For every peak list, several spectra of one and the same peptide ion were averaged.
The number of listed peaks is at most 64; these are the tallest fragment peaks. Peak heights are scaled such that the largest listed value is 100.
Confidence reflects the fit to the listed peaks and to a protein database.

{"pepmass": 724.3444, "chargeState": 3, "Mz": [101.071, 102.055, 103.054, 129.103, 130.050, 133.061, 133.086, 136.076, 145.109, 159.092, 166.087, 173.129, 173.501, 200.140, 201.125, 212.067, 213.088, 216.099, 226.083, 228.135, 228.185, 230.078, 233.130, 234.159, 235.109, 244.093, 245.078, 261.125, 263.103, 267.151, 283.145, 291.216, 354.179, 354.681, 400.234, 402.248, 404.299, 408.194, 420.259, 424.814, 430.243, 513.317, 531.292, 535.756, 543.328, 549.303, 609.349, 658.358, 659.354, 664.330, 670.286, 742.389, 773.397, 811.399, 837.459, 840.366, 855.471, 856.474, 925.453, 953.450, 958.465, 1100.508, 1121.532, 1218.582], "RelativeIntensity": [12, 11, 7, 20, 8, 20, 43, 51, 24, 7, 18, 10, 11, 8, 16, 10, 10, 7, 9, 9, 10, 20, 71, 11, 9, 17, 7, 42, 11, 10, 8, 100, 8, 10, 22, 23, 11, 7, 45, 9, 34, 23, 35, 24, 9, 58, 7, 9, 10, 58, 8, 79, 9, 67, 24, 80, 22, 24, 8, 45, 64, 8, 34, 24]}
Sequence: (+144.10)-VSS(+79.97)LNDLPYFFDEEK(+144.10) - 0.55; or (+144.10)-VS(+79.97)SLNDLPYFFDEEK(+144.10) - 0.40
The site of the modification is ambiguous.
Peak labels, taking the likeliest candidate: {"102.06": "imm. E", "136.08": "imm. Y", "145.11": "whole tag", "200.14": "internal LN-CO", "228.14": "internal LN", "230.08": "internal ND", "233.13": "internal PY-CO", "235.11": "internal FD-CO", "245.08": "internal DE", "261.13": "internal PY", "263.10": "internal FD", "291.22": "y1", "400.23": "b3-H3PO4", "402.25": "y2-H2O", "408.19": "internal PYF", "420.26": "y2", "513.32": "b4-H3PO4", "531.29": "y3-H2O", "549.30": "y3", "664.33": "y4", "670.29": "internal PYFFD", "742.39": "b6-H3PO4", "811.40": "y5", "840.37": "b6", "855.47": "b7-H3PO4", "925.45": "a7", "953.45": "b7", "958.47": "y6", "1121.53": "y7", "1218.58": "y8"}

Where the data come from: Organism: Plasmodium falciparum. Fragmented by HCD.